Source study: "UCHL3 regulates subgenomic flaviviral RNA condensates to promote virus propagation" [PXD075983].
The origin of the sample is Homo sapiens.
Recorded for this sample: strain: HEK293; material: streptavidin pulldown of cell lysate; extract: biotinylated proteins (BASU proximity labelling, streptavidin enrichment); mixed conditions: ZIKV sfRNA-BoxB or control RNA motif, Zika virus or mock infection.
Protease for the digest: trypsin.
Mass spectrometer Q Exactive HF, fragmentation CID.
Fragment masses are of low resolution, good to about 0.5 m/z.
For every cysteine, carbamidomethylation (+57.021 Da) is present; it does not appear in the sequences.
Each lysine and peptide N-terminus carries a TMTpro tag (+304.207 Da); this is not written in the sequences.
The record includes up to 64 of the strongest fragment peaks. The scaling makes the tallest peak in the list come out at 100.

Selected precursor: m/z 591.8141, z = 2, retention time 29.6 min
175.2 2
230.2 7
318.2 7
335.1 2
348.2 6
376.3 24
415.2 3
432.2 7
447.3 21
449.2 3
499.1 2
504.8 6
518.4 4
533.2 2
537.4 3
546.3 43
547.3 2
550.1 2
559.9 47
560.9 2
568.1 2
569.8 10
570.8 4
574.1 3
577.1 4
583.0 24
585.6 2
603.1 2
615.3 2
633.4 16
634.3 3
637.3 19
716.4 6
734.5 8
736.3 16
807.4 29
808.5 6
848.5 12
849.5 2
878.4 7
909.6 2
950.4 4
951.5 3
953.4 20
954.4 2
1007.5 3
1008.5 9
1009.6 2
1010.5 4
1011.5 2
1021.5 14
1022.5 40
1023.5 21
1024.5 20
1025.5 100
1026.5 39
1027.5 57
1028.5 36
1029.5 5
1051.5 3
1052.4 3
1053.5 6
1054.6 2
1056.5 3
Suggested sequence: AAVSTNCR (0.99)
Molecular formula: C41[13C]7H84N14[15N]2O16S; Precursor error: -0.9 ppm; Backbone bonds with an ion: 7 of 7; Residues the ladder does not order: none
Peak annotations:
175.2 2 y_1
230.2 7 unassigned
318.2 7 y_2-NH3
335.1 2 y_2
348.2 6 a_1
376.3 24 b_1
415.2 3 unassigned
432.2 7 y_3-NH3
447.3 21 b_2
449.2 3 y_3
499.1 2 unassigned
504.8 6 unassigned
518.4 4 a_3
533.2 2 y_4-NH3
537.4 3 unassigned
546.3 43 b_3
547.3 2 b_3 13C
550.1 2 unassigned
559.9 47 unassigned
560.9 2 unassigned
568.1 2 unassigned
569.8 10 unassigned
570.8 4 unassigned
574.1 3 unassigned
577.1 4 unassigned
583.0 24 prec-H2O(2+)
585.6 2 unassigned
603.1 2 unassigned
615.3 2 b_4-H2O
633.4 16 b_4
634.3 3 b_4 13C
637.3 19 y_5
716.4 6 b_5-H2O
734.5 8 b_5
736.3 16 y_6
807.4 29 y_7
808.5 6 y_7 13C
848.5 12 b_6
849.5 2 b_6 13C
878.4 7 unassigned
909.6 2 unassigned
950.4 4 unassigned
951.5 3 unassigned
953.4 20 unassigned
954.4 2 unassigned
1007.5 3 unassigned
1008.5 9 b_7
1009.6 2 b_7 13C
1010.5 4 unassigned
1011.5 2 unassigned
1021.5 14 unassigned
1022.5 40 unassigned
1023.5 21 unassigned
1024.5 20 unassigned
1025.5 100 unassigned
1026.5 39 unassigned
1027.5 57 unassigned
1028.5 36 unassigned
1029.5 5 unassigned
1051.5 3 unassigned
1052.4 3 unassigned
1053.5 6 unassigned
1054.6 2 unassigned
1056.5 3 unassigned